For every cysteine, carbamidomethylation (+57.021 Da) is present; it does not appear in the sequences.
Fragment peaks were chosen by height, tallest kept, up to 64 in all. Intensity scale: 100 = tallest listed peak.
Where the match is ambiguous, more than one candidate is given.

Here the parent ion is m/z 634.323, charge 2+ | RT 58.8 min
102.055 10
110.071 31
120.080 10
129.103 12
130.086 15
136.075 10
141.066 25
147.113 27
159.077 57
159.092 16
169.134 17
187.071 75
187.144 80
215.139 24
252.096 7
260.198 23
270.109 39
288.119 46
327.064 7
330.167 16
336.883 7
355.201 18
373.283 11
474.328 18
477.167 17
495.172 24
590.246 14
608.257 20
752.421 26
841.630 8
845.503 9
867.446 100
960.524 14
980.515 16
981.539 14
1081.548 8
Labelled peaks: y1 +K 147.113, y2 +I 260.198, y3 +L 373.283, y4 +T 474.328, y6 +YD 752.421, y7 +D 867.446, b2 +GE 187.071, b3 +T 288.119, y1-18 129.103, y1-17 130.086, b3-18 270.109, a2 159.077, internal TI-28 187.144, internal TI 215.139, internal TID 330.167, internal DYDT 495.172, imm(E) 102.055, imm(Y) 136.075
Best candidate: GETIDYDTLIK (near certain)
PTMs: none; Elemental formula: C56H90N12O21; Cleavages seen: 8 of 10; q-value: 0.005; Observed mass: 1266.631 Da; Order not fixed by the main ion series: G1-E2, Y6-D7

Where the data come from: Protein digestion was performed with trypsin. Instrument and fragmentation method: Orbitrap Fusion Lumos, HCD.